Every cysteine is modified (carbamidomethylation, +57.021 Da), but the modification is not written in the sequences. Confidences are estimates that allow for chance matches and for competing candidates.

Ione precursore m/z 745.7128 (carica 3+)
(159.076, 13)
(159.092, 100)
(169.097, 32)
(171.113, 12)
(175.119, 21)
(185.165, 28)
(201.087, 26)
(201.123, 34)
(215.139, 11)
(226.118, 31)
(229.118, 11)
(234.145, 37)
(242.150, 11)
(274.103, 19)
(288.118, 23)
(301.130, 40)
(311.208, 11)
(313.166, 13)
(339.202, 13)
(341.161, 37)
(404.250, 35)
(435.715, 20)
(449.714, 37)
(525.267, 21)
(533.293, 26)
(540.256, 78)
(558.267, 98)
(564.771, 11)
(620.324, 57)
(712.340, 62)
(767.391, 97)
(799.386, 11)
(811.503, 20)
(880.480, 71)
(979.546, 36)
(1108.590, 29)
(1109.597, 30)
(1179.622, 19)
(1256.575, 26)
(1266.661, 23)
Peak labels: 159.076 is internal AS | 159.092 is immonium W | 171.113 is internal GL | 201.087 is internal AE | 201.123 is internal LS | 229.118 is internal EV | 234.145 is y(2) | 274.103 is internal SEG | 288.118 is internal SAE | 301.130 is b(2) | 341.161 is internal PGW | 404.250 is y(4) | 449.714 is b(8) 2+ | 533.293 is y(5) | 540.256 is b(5)-H2O | 558.267 is b(5) | 620.324 is y(6) | 712.340 is b(7) | 767.391 is y(7) | 880.480 is y(8) | 979.546 is y(9) | 1108.590 is y(10) | 1109.597 is y(10) isotope | 1179.622 is y(11) | 1256.575 is b(12) | 1266.661 is y(12)
Putative peptide: HYASVPGWASAEVIFSEGLSK (prob. 99%)
Modifications: none | Mass error: +7.1 ppm | Matched intensity: 81% | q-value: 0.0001 | Neutral mass: 2234.117 Da

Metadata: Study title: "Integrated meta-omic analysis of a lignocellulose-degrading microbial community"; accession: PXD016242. Sample details: organism: SEM1b microbial consortium (Ruminiclostridium thermocellum, Coprothermobacter proteolyticus, Methanothermobacter thermautotrophicus and others); material: cells from culture; medium: spruce cellulose medium; time: 23 h. enzyme=trypsin. The peptide ions were fragmented by HCD; the mass spectrometer was Q Exactive.